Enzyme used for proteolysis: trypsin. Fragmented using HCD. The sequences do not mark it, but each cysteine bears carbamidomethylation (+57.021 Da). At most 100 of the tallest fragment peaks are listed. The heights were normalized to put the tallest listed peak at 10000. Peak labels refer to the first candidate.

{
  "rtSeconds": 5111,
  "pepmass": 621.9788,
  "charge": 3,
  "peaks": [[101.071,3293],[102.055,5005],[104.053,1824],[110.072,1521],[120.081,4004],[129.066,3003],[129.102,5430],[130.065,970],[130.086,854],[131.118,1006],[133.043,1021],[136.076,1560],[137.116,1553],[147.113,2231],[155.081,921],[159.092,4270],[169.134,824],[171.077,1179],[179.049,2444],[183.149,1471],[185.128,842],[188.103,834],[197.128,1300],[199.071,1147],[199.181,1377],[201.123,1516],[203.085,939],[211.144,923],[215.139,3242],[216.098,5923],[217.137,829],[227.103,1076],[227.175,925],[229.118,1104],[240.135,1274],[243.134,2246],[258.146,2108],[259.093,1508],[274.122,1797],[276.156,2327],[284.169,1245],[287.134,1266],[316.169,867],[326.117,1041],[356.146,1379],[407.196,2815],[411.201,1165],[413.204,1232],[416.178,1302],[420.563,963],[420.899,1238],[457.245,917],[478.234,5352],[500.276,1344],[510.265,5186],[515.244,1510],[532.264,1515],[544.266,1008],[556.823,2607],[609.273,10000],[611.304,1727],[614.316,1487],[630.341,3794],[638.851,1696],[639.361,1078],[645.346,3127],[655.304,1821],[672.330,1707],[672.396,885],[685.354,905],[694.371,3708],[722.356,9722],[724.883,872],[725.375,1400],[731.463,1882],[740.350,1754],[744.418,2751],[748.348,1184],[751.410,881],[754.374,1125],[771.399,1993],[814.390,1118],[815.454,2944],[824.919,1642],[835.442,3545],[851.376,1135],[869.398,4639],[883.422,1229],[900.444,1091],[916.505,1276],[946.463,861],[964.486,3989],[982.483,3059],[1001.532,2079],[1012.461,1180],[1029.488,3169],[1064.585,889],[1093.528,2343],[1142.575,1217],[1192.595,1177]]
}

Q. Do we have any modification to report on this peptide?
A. No modifications to list.

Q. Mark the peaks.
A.
y1	147.113
y2	276.156
y3	407.196
y4	478.234
y5	609.273
y6	722.356
y7	835.442
y8	964.486
y9	1093.528
y10	1192.595
y12(2+)	724.883
y14(2+)	824.919
b2	216.098
b3	287.134
b4	416.178
b6	672.330
b7	771.399
b8	900.444
b9	1029.488
b9(2+)	515.244
b10	1142.575
y1-H2O	129.102
y1-NH3	130.086
y2-H2O	258.146
b2-NH3	199.071
b6-NH3	655.304
b7-NH3	754.374
b8-NH3	883.422
b9-NH3	1012.461
a2	188.103
int(LMA)	316.169
Q immonium	101.071
E immonium	102.055
M immonium	104.053

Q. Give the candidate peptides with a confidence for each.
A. TNAEKQVEELLMAMEK (confidence 99%)

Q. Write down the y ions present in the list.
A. y1, y2, y3, y4, y5, y6, y7, y8, y9, y10, y12 and y14.

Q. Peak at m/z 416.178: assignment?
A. The ion at m/z 416.178 is b4, corresponding to the first 4 residues (TNAE), charge 1+.